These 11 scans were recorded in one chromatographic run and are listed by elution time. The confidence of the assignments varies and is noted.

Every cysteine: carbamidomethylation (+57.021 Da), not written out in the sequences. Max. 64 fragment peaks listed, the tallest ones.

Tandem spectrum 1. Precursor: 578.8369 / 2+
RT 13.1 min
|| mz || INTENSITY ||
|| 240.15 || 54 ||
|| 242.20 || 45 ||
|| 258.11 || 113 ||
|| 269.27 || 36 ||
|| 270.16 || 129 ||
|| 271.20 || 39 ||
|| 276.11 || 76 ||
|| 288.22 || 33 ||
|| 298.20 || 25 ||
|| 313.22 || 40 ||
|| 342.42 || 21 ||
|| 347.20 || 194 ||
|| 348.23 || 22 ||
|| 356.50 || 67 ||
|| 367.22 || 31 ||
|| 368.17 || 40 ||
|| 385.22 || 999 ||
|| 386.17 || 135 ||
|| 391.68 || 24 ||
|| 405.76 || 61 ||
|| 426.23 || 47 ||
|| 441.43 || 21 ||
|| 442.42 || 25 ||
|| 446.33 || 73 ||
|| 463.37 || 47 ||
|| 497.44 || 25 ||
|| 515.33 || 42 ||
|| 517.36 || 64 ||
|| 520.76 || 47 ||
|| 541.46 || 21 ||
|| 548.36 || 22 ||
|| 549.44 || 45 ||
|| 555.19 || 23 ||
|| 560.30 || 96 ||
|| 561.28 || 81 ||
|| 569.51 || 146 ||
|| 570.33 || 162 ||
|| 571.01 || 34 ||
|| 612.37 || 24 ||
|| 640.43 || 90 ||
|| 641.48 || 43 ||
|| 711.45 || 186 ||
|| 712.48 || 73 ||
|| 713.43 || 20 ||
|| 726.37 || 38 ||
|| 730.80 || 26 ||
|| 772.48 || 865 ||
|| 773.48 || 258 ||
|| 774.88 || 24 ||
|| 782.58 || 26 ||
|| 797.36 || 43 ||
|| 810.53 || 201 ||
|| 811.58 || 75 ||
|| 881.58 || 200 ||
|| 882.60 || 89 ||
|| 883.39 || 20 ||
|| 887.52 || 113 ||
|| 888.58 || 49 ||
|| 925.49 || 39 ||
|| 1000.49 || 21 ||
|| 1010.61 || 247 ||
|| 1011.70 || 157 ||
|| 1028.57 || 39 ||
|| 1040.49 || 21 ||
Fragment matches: a2 (242.20), y2-H2O (258.11), b2 (270.16), y2 (276.11), y3 (347.20), b3-H2O (367.22), b3-NH3 (368.17), b3 (385.22), b3 isotope (386.17), b4 (442.42), y4 (446.33), y5 (517.36), b5 (541.46), a6 (612.37), b6 (640.43), b6 isotope (641.48), b7 (711.45), b7 isotope (712.48), y8 (772.48), y8 isotope (773.48), b8 (810.53), b8 isotope (811.58), b9 (881.58), b9 isotope (882.60), y9 (887.52), y9 isotope (888.58), b10 (1010.61), b10 isotope (1011.70)
Top hit: RLN(+0.98)GVVAVAEK
Conf.: near certain, 99%
Calculated mass: 1155.6612 Da
Mass error: -1.7 ppm
Matched intensity: 75%
Bond coverage: 9 of 10
Residues the ladder does not order: R1-L2

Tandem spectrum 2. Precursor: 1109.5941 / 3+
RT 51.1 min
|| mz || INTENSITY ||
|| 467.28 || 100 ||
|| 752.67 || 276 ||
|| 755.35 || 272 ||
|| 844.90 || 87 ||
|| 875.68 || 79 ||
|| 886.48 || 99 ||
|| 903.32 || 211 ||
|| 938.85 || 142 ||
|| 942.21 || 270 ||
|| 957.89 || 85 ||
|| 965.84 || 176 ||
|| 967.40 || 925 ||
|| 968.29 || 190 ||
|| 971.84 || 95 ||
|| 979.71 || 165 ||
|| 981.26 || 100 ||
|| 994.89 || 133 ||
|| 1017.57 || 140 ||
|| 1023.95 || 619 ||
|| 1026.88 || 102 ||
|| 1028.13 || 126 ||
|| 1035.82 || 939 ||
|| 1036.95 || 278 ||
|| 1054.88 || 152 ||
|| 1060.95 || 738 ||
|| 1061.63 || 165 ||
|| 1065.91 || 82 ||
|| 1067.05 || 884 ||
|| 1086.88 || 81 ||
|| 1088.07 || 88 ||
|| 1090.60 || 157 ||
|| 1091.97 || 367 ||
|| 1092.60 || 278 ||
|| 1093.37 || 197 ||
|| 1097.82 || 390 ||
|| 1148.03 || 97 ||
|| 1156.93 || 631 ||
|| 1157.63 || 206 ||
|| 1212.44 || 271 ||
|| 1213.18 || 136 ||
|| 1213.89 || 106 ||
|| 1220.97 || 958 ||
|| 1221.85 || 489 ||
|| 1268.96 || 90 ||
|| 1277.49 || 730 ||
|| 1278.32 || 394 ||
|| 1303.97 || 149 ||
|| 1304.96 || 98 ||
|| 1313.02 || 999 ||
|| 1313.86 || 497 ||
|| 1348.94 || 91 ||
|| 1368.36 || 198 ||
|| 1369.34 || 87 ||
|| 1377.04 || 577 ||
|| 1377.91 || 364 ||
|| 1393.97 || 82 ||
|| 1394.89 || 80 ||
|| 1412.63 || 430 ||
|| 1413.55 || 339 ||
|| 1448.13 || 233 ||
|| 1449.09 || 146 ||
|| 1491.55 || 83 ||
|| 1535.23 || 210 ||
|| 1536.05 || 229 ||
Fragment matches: y13++ (752.67), b8-H2O (755.35), y15++ (844.90), y24+++ (875.68), b9 (886.48), y17++ (938.85), y27+++ (965.84), y18++ (967.40), y28+++ (994.89), y29+++ (1023.95), y19++ (1035.82), b30+++ (1060.95), b21++ (1067.05), y20++ (1091.97), y21++ (1156.93), y22++ (1220.97), y23++ (1277.49), y24++ (1313.02), y25++ (1377.04), y26++ (1412.63), y27++ (1448.13), y28++ (1491.55), y29++ (1535.23)
Top hit: EQSSAAQAIQELHGSTALGPRPLFVSYALRK at M+1
Conf.: likely, 70%
Alternative assignments: EQSSAAQAIQ(+0.98)ELHGSTALGPRPLFVSYALRK - long shot, 10%

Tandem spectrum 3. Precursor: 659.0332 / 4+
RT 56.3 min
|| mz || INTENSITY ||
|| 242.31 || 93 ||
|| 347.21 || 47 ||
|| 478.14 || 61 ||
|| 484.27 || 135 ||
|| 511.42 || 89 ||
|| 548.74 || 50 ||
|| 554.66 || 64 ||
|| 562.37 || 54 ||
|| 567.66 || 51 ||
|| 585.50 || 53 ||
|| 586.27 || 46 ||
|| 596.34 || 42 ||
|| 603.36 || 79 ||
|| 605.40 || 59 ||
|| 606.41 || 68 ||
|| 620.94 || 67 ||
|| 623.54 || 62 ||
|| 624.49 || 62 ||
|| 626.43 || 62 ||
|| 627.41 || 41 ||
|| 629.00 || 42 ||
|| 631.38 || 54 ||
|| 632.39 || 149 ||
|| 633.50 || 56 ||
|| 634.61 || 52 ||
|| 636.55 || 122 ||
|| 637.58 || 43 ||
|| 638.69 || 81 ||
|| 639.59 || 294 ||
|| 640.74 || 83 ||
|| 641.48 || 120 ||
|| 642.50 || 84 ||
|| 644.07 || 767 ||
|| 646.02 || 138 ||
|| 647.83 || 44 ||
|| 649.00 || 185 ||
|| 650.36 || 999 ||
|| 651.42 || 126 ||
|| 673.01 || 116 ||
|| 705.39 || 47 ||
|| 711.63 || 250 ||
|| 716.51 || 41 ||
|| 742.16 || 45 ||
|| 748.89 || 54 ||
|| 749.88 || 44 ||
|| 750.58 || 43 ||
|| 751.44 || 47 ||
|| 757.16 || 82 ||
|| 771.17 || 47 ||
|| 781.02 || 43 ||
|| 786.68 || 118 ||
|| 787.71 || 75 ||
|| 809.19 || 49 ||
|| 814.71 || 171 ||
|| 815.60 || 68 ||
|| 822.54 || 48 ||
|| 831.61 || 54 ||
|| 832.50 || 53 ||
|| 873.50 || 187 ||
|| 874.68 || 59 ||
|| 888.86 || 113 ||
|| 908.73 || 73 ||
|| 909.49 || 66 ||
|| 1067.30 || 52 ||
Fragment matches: y3 (347.21), y4 (484.27), y9++ (511.42), y11++ (636.55), b11-H2O++ (673.01), y18+++ (711.63), y12++ (716.51), y20+++ (786.68), y14++ (831.61), y15++ (888.86)
Top hit: QFLIDTTDETCHLFGGFEHGDR and a potassium ion in place of a proton (+37.956 Da), position not fixed by the fragments
Conf.: very likely, 90%

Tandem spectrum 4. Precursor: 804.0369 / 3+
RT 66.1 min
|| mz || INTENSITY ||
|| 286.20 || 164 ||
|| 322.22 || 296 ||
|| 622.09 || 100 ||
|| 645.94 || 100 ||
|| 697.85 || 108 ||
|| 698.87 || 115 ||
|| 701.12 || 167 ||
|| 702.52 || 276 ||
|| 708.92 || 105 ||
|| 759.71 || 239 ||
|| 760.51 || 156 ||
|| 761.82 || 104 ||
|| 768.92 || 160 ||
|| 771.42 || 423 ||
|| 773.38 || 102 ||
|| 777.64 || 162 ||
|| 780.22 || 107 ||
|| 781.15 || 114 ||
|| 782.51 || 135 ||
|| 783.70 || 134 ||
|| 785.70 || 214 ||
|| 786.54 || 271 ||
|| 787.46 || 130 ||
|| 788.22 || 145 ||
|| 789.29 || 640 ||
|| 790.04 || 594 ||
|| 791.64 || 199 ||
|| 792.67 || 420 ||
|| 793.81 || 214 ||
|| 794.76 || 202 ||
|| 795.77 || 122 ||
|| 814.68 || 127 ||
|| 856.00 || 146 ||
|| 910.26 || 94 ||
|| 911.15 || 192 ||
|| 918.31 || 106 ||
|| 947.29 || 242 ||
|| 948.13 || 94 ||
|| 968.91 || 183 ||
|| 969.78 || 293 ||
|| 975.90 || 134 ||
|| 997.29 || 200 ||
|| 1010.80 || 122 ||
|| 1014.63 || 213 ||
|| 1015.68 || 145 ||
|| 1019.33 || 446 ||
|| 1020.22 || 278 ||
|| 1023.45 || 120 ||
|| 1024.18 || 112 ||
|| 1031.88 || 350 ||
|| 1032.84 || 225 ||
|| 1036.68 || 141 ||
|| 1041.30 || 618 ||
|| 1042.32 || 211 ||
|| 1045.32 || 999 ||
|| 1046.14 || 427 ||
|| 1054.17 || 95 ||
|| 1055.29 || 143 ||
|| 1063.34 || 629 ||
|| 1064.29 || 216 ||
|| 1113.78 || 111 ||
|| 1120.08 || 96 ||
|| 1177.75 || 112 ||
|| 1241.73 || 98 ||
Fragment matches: b2 (286.20), y2 (322.22), y13-H2O++ (790.04), y14++ (856.00), y16++ (968.91), y17++ (1019.33), b18++ (1045.32), y18++ (1063.34)
Top hit: VWSTPENPTFQVTTIGYEFR + a calcium ion in place of two protons (+37.947 Da) (site open)
Conf.: long shot, 35%

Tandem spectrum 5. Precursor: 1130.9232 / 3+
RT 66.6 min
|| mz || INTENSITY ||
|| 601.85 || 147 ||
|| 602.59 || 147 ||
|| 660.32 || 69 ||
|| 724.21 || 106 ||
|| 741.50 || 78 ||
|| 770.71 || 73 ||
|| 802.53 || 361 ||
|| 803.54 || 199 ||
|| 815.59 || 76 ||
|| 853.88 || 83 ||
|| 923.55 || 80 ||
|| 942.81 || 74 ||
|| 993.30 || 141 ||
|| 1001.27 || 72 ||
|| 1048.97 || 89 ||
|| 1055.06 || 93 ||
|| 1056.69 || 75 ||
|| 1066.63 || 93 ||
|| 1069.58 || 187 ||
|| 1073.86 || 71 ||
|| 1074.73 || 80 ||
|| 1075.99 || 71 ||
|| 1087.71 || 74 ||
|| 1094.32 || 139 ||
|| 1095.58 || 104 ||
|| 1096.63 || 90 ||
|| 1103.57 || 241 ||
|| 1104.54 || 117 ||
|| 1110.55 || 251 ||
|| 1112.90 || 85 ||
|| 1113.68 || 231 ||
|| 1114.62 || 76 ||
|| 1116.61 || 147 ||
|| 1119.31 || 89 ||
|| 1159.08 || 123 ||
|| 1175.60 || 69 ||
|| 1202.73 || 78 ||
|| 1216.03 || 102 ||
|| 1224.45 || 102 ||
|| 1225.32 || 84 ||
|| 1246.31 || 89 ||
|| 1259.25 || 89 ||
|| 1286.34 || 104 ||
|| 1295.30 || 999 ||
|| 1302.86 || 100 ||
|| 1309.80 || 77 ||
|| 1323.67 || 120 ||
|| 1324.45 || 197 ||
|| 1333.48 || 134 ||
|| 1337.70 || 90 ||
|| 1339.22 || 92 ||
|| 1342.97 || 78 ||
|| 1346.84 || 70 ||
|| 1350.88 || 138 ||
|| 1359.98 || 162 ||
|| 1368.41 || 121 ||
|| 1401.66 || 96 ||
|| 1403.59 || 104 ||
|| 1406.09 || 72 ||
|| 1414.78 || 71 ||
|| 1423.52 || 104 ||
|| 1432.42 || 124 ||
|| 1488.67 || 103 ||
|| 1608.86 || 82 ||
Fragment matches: none
Top hit: no reliable match

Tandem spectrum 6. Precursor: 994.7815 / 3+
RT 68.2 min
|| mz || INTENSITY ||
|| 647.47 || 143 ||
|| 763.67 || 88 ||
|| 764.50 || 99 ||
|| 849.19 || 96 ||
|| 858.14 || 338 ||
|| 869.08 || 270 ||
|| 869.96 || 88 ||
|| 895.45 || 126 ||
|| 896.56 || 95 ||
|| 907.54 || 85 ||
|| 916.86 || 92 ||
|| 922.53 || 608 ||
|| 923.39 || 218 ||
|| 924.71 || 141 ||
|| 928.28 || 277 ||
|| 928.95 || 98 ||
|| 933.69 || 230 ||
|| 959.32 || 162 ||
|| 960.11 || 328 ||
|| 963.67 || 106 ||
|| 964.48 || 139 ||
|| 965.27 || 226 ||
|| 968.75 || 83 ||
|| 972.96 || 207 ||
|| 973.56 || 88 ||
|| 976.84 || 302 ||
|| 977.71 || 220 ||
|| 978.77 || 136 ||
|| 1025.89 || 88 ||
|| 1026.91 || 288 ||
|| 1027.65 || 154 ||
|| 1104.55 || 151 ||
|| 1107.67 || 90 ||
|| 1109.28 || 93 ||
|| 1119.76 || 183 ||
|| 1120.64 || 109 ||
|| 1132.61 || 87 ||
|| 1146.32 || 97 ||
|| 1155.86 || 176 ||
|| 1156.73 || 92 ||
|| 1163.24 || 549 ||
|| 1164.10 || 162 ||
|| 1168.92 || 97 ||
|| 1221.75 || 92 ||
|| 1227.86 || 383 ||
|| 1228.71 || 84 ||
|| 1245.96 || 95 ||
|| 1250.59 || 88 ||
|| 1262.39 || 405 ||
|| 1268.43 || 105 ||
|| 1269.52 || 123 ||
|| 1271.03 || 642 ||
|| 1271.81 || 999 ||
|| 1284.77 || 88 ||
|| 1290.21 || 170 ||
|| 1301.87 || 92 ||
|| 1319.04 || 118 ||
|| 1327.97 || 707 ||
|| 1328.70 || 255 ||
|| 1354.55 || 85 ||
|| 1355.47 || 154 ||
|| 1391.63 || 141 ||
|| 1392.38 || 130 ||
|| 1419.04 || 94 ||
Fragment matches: y5 (647.47), y14++ (858.14), y15++ (933.69), y17++ (1119.76), y18++ (1163.24), y19++ (1227.86), b10-H2O (1250.59), b10 (1268.43), y20++ (1271.03), b21++ (1290.21), y21++ (1327.97), b22++ (1354.55), y22++ (1391.63)
Top hit: SLQLSESWWEPLGYGWEQHNEEQK, carrying a sodium ion in place of a proton (+21.982 Da) at an undetermined site
Conf.: very likely, 90%

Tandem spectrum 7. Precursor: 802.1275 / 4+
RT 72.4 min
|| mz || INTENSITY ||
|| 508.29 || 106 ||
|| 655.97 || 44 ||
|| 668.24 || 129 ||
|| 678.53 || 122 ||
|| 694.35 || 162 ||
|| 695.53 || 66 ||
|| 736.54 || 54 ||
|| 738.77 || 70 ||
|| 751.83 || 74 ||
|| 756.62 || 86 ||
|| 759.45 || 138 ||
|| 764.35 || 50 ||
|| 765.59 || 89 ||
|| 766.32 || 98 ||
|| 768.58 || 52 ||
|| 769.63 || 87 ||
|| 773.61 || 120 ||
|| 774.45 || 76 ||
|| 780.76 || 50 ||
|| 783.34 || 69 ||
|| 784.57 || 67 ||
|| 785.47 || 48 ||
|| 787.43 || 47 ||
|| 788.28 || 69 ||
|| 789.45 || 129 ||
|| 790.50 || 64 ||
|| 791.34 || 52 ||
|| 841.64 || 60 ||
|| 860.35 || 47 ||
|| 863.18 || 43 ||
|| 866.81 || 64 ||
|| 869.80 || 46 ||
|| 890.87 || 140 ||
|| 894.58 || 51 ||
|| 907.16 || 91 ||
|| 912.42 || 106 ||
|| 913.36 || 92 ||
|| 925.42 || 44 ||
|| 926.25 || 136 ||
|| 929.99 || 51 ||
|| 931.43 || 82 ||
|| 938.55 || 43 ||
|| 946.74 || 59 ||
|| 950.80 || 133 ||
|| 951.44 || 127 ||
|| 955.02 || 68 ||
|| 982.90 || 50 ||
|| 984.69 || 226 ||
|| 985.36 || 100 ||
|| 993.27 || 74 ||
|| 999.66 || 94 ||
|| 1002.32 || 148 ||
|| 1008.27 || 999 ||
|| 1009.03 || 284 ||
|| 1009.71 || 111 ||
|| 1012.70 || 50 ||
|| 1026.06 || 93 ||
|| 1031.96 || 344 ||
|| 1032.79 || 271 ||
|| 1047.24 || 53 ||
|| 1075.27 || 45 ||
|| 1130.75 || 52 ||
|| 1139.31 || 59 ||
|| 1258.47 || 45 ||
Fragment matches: y4 (508.29), y11++ (678.53), y5 (694.35), y5 isotope (695.53), y7 (912.42), b17++ (926.25), y24+++ (950.80), b9-NH3 (951.44), y8 (999.66), y26+++ (1008.27), y27+++ (1031.96), y10 (1258.47)
Top hit: IAATMENAQKGEIMPNIPQMSAFWYAVR plus a calcium ion in place of two protons (+37.947 Da), site not determined
Conf.: very likely, 90%

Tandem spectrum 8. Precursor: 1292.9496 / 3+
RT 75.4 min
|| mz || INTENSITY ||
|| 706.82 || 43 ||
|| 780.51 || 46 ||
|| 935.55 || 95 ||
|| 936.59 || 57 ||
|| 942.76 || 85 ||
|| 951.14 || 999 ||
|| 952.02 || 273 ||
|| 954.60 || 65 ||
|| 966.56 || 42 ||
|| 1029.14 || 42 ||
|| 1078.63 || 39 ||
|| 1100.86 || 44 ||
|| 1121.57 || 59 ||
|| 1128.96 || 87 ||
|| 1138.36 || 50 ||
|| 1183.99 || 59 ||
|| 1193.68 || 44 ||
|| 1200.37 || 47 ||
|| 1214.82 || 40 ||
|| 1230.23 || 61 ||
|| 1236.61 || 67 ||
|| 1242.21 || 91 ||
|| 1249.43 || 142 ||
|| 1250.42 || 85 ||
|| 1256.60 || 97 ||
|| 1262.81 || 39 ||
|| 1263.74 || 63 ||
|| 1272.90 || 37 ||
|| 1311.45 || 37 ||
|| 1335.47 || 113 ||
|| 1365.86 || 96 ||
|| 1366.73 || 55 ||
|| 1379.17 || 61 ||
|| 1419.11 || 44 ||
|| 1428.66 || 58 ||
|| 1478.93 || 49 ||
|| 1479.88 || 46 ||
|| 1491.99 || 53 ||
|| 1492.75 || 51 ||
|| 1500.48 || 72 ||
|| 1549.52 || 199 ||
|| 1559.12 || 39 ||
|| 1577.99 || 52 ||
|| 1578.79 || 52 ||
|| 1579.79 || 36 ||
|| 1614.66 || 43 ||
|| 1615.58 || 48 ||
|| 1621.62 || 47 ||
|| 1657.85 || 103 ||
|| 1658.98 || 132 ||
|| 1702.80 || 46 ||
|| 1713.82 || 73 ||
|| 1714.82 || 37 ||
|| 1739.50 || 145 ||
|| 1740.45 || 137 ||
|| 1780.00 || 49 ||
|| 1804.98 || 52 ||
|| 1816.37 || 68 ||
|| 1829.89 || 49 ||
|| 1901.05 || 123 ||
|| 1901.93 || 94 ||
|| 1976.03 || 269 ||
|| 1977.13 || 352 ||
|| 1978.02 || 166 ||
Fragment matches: b7 (780.51), y10 (935.55), y10 isotope (936.59), y19++ (951.14), y12 (1121.57), y22++ (1128.96), b21++ (1200.37), y13 (1236.61), y24++ or b11-NH3 (1249.43), b22++ (1256.60), y14 (1365.86), y14 isotope (1366.73), y15 (1478.93), y15 isotope (1479.88), b27++ (1500.48), y29++ (1549.52), y16 (1577.99), y16 isotope (1578.79), b31++ (1702.80), b34++ (1816.37), b16 (1829.89), y19 (1901.05), y19 isotope (1901.93)
Top hit: AEVVYSMN(+0.98)QWGLLEHAFPPEVIEDGEGCSTGGAVVK
Conf.: toss-up, 50%
Alternative assignments: AEVVYSMNQ(+0.98)WGLLEHAFPPEVIEDGEGCSTGGAVVK - long shot, 15%
The site of the modification is ambiguous.

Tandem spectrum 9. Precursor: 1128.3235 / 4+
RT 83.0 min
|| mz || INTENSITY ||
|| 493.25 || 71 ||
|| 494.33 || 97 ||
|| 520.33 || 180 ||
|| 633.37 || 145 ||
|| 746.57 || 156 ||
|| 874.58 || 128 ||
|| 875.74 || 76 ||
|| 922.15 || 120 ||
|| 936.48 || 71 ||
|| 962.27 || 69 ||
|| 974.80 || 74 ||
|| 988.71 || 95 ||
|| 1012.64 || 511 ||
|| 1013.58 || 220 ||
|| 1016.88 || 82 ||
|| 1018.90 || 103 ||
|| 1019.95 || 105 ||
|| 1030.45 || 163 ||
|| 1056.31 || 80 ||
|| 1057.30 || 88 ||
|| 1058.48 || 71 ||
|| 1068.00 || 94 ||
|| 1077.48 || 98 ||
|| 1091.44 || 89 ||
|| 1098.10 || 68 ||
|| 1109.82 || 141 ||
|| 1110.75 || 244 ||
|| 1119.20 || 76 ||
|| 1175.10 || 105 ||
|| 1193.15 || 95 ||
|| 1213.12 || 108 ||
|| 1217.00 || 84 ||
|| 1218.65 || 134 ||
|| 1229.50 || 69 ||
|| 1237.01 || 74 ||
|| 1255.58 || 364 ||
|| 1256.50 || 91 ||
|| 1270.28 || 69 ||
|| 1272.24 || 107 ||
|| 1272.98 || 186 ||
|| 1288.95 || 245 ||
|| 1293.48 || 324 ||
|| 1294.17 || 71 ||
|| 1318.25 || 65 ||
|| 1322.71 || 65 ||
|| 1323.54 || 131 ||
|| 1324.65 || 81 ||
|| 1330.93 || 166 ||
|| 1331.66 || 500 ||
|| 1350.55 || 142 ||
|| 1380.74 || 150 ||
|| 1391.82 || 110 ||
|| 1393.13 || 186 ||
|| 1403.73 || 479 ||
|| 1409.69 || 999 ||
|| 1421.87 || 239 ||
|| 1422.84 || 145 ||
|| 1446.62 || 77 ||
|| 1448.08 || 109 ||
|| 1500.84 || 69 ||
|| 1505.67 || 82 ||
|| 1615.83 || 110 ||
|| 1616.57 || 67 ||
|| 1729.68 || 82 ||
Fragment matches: y8++ (494.33), y4 (520.33), y5 (633.37), y6 (746.57), y7 (874.58), y7 isotope (875.74), b24+++ or y24-H2O+++ (922.15), y17++ (1016.88), b27+++ (1030.45), b31+++ (1175.10), y21++ (1237.01), b33+++ (1255.58), y22++ (1272.24), b34+++ (1293.48), y23++ (1322.71), y12 (1421.87), y12 isotope (1422.84), y25++ (1448.08), b13 (1500.84), y26++ (1505.67), b14 (1615.83)
Top hit: FHSFQGTERPTPDDLHTALDLVERPLDLSYALQLLGQCR at M+1
Conf.: likely, 80%

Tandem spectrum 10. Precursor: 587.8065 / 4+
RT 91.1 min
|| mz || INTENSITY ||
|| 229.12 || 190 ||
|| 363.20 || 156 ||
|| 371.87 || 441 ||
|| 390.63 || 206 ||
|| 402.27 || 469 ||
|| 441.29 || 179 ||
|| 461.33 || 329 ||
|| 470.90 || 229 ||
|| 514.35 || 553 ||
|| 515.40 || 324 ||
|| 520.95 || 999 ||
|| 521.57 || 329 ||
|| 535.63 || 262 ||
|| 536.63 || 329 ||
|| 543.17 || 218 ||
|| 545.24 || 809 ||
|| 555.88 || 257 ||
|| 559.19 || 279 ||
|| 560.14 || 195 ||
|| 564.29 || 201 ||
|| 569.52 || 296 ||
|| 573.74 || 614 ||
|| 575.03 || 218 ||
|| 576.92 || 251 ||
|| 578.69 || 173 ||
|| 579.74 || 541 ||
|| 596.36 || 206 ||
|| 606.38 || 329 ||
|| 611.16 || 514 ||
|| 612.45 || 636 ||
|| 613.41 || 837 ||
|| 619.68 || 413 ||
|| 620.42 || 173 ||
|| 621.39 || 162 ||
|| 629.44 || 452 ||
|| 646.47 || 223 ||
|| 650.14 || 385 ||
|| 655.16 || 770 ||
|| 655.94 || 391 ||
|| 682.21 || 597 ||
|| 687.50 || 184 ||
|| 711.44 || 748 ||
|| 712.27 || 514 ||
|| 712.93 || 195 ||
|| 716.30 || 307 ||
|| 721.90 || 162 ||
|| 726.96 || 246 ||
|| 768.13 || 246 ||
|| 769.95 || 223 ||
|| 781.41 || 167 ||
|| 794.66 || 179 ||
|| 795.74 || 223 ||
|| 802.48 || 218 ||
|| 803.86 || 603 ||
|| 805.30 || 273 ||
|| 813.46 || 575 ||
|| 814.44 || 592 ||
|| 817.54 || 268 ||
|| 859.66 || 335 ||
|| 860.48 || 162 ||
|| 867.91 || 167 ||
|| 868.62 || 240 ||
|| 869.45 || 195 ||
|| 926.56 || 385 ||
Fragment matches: b2 (229.12), b5 (543.17), b11-H2O++ (564.29), y5 (569.52), b11++ or y10++ (573.74), b6-H2O (596.36), y13++ (711.44), y14++ (768.13), y15++ (803.86), b8 (814.44), y16++ (867.91)
Top hit: IDWGAAEALAFGSLLLEGTHVR with a sodium ion in place of a proton (+21.982 Da) (unlocalised)
Conf.: toss-up, 40%

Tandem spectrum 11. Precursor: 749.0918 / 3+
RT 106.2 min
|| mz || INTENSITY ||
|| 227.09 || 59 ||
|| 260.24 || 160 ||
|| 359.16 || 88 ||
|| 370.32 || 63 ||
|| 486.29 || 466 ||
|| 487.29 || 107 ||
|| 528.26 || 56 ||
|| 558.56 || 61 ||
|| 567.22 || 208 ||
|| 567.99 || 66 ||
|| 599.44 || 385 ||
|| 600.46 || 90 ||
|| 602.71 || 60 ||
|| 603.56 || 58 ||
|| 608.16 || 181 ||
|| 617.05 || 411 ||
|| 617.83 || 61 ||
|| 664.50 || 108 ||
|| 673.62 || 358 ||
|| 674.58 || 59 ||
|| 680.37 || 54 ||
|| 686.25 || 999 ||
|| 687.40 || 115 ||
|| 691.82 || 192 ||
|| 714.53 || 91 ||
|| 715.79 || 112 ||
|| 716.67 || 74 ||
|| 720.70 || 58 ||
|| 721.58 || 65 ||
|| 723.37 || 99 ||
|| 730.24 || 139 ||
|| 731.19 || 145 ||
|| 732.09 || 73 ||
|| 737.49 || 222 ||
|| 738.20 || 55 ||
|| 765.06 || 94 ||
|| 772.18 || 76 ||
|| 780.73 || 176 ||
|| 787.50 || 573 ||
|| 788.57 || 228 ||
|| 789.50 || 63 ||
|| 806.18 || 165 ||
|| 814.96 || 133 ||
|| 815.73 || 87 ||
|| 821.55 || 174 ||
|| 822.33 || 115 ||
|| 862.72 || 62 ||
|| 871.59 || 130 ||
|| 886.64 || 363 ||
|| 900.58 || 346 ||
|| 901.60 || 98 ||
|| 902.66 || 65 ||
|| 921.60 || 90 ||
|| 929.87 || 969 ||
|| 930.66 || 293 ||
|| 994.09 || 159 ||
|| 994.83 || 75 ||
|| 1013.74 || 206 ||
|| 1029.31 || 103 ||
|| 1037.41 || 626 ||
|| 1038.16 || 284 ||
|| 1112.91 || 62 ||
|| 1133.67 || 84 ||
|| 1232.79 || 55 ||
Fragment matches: none
Top hit: unassigned

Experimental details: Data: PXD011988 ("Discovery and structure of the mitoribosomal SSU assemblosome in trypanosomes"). The sample was sourced from Trypanosoma brucei brucei TREU927. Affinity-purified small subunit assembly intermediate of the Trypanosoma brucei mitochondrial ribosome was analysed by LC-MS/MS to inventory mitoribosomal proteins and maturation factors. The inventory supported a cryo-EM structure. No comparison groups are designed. Sample conditions: strain: TREU927; material: affinity-purified mitoribosomal small subunit assembly intermediate. Peptides were generated by digestion with trypsin. Measured on LTQ Orbitrap Elite. The fragment scans are low resolution (about ±0.5 m/z).